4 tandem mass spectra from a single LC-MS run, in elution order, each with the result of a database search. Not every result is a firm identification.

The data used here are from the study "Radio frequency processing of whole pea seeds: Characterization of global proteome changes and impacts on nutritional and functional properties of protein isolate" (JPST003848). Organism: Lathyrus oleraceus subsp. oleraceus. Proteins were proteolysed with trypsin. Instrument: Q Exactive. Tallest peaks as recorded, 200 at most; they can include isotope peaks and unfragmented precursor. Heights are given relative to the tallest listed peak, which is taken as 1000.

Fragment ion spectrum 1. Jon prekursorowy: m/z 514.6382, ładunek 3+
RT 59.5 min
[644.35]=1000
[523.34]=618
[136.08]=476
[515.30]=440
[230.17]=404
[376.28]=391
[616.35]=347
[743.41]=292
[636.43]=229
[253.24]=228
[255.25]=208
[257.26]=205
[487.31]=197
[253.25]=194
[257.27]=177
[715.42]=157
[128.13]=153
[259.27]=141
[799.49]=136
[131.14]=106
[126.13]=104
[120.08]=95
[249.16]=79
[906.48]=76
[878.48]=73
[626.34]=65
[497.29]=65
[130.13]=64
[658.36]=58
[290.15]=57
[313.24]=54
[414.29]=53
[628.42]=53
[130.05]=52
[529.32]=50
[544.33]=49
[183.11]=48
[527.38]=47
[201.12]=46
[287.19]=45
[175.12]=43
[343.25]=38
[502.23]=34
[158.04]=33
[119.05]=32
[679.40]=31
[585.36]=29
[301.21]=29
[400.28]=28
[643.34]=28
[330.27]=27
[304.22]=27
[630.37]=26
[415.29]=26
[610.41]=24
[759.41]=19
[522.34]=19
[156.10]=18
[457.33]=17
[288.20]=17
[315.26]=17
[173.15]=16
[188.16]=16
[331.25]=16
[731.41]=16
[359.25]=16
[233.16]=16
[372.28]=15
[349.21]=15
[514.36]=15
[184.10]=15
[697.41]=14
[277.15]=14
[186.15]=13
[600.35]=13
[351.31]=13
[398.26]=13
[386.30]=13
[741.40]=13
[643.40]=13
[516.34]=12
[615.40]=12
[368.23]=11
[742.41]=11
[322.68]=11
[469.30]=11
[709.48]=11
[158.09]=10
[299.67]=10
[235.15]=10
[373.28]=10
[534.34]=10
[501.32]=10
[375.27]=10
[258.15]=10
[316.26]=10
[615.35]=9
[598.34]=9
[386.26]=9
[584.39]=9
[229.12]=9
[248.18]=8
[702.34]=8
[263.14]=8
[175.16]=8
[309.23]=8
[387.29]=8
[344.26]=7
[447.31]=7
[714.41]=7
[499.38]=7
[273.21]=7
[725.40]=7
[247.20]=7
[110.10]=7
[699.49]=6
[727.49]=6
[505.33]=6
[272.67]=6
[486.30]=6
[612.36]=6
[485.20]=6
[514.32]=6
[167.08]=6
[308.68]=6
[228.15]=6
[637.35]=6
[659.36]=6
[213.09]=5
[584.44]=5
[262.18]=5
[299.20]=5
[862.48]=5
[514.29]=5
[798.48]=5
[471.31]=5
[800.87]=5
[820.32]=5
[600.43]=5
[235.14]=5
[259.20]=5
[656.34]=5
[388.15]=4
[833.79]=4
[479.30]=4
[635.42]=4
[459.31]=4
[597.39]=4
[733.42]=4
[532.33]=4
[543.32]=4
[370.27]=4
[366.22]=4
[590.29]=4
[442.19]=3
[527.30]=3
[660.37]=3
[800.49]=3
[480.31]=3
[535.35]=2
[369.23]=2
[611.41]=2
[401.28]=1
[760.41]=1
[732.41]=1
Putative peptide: [TMT6plex]-GK[Succinyl]EVYLFK[TMT6plex] (prob. 0.50)
Fragment annotation:
| m/z | ion |
|---|---|
| 376.28 | y1 |
| 523.34 | y2 |
| 262.18 | y2++ |
| 636.43 | y3 |
| 799.49 | y4 |
| 287.19 | b1 |
| 258.15 | b2++ |
| 644.35 | b3 |
| 322.68 | b3++ |
| 743.41 | b4 |
| 906.48 | b5 |
| 359.25 | y1-NH3 |
| 505.33 | y2-H2O |
| 497.29 | b2-H2O |
| 626.34 | b3-H2O |
| 725.40 | b4-H2O |
| 259.20 | a1 |
| 487.31 | a2 |
| 616.35 | a3 |
| 715.42 | a4 |
| 878.48 | a5 |
| 201.12 | int. EV-CO |
| 229.12 | int. EV |
| 235.14 | int. VY-CO |
| 249.16 | int. YL-CO |
| 263.14 | int. VY |
| 277.15 | int. YL |
| 120.08 | imm F |
| 136.08 | imm Y |
| 230.17 | whole tag |
| 126.13 | reporter ion |
| 128.13 | reporter ion |
| 130.13 | reporter ion |
| 131.14 | reporter ion |
| 800.49 | y4 iso1 |

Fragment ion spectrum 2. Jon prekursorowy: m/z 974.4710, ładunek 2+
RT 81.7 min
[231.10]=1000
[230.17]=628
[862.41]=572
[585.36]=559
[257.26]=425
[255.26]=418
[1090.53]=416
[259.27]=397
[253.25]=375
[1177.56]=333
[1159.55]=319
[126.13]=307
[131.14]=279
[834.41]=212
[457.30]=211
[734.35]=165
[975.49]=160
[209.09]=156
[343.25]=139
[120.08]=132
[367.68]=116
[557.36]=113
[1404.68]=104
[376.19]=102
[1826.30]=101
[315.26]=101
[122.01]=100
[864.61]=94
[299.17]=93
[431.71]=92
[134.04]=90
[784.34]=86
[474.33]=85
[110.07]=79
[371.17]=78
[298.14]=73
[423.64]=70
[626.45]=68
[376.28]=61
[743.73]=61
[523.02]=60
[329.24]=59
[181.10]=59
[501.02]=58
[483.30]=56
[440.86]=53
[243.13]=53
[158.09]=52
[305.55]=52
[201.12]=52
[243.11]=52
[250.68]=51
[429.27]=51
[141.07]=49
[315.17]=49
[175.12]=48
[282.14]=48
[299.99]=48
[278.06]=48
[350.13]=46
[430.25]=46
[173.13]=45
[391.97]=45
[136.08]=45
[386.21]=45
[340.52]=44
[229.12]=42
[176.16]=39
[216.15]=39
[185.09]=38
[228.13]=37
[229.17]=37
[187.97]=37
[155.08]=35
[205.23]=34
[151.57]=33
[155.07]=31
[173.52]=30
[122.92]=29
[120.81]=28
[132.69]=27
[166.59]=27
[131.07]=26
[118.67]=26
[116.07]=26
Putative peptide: [+229.1629]-LNQC[+45.9877]QLDSINALEPD (prob. 0.90)
Fragment annotation:
| m/z | ion |
|---|---|
| 134.04 | y1 |
| 231.10 | y2 |
| 343.25 | b1 |
| 457.30 | b2 |
| 585.36 | b3 |
| 734.35 | b4 |
| 862.41 | b5 |
| 1090.53 | b7 |
| 1177.56 | b8 |
| 1404.68 | b10 |
| 1159.55 | b8-H2O |
| 315.26 | a1 |
| 557.36 | a3 |
| 834.41 | a5 |
| 173.13 | int. SI-CO |
| 201.12 | int. SI |
| 228.13 | int. IN |
| 229.12 | int. LD |
| 243.11 | int. NQ |
| 243.13 | int. LE |
| 278.06 | int. QC[+45.9877] |
| 299.17 | int. INA |
| 315.17 | int. SIN |
| 386.21 | int. SINA |
| 230.17 | whole tag |
| 126.13 | reporter ion |
| 131.14 | reporter ion |

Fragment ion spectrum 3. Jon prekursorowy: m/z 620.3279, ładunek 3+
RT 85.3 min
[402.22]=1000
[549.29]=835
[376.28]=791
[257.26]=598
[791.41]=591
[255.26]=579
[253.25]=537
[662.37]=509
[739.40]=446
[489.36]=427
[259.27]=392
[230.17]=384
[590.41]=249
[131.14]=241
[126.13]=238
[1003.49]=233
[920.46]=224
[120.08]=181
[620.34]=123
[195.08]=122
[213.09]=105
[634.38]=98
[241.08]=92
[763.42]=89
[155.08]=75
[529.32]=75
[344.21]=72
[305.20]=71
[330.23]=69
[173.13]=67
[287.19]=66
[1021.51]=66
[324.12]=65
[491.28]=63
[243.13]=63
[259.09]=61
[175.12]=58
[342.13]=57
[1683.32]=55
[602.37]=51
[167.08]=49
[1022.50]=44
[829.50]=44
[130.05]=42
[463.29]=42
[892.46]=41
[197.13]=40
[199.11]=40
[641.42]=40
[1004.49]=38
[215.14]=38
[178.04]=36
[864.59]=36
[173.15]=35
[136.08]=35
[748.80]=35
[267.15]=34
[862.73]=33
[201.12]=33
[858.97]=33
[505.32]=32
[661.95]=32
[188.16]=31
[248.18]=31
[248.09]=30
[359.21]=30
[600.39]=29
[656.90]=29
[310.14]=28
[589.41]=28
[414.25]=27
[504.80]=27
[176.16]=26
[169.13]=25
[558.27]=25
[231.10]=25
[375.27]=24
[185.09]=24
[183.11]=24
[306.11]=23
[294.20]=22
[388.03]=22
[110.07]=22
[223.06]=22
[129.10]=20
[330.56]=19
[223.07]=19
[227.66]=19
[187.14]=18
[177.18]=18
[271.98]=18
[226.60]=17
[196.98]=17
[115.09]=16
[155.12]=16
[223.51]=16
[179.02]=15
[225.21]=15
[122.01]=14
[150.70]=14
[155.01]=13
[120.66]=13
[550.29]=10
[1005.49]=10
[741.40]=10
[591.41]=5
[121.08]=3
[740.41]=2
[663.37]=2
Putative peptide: [+229.1629]-GN[+0.9840]FLEETVC[+45.9877]TLK[+229.1629] (prob. 0.90)
Fragment annotation:
| m/z | ion |
|---|---|
| 376.28 | y1 |
| 489.36 | y2 |
| 590.41 | y3 |
| 739.40 | y4 |
| 287.19 | b1 |
| 402.22 | b2 |
| 549.29 | b3 |
| 662.37 | b4 |
| 791.41 | b5 |
| 920.46 | b6 |
| 1021.51 | b7 |
| 1003.49 | b7-H2O |
| 634.38 | a4 |
| 763.42 | a5 |
| 892.46 | a6 |
| 173.13 | int. TV-CO |
| 183.11 | int. TV-H2O |
| 187.14 | int. TL-CO |
| 197.13 | int. TL-H2O |
| 201.12 | int. TV |
| 213.09 | int. ET-H2O |
| 215.14 | int. TL |
| 231.10 | int. ET |
| 241.08 | int. EE-H2O |
| 243.13 | int. LE |
| 259.09 | int. EE |
| 120.08 | imm F |
| 230.17 | whole tag |
| 126.13 | reporter ion |
| 131.14 | reporter ion |
| 121.08 | imm F iso1 |
| 550.29 | b3 iso1 |
| 591.41 | y3 iso1 |
| 663.37 | b4 iso1 |
| 740.41 | y4 iso1 |
| 1004.49 | b7-H2O iso1 |
| 1005.49 | b7-H2O iso2 |

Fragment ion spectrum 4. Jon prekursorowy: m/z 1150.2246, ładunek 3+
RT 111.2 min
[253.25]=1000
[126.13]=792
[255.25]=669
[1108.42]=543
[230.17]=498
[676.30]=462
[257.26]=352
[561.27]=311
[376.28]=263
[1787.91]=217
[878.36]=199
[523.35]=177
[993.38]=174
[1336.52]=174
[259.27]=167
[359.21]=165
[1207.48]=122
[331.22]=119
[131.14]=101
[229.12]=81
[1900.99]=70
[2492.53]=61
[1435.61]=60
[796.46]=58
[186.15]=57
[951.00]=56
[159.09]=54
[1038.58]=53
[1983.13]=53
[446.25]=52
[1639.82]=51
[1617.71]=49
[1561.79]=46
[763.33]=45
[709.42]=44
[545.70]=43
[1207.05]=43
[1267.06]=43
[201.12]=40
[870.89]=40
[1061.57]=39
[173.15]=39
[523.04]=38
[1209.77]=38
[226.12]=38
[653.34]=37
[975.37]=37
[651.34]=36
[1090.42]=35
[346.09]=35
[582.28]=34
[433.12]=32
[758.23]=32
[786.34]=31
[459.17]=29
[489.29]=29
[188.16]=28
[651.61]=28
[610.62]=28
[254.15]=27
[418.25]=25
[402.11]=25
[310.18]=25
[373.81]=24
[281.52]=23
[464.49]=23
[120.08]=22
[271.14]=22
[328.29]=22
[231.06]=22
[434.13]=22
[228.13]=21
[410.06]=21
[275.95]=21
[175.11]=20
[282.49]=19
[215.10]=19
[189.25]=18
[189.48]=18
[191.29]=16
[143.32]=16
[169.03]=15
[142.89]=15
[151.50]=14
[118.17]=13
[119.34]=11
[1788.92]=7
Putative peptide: [TMT6plex]-ESDDSDDDVEVILGGIASM[Oxidation]NDDISWFK[TMT6plex] via the M+2 peak (prob. 0.85)
Fragment annotation:
| m/z | ion |
|---|---|
| 376.28 | y1 |
| 523.35 | y2 |
| 709.42 | y3 |
| 796.46 | y4 |
| 359.21 | b1 |
| 446.25 | b2 |
| 561.27 | b3 |
| 676.30 | b4 |
| 763.33 | b5 |
| 878.36 | b6 |
| 993.38 | b7 |
| 1108.42 | b8 |
| 1207.48 | b9 |
| 1336.52 | b10 |
| 975.37 | b7-H2O |
| 331.22 | a1 |
| 418.25 | a2 |
| 228.13 | int. LGG |
| 346.09 | int. DDD |
| 433.12 | int. DDSD |
| 459.17 | int. DDVE |
| 120.08 | imm F |
| 159.09 | imm W |
| 230.17 | whole tag |
| 126.13 | reporter ion |
| 131.14 | reporter ion |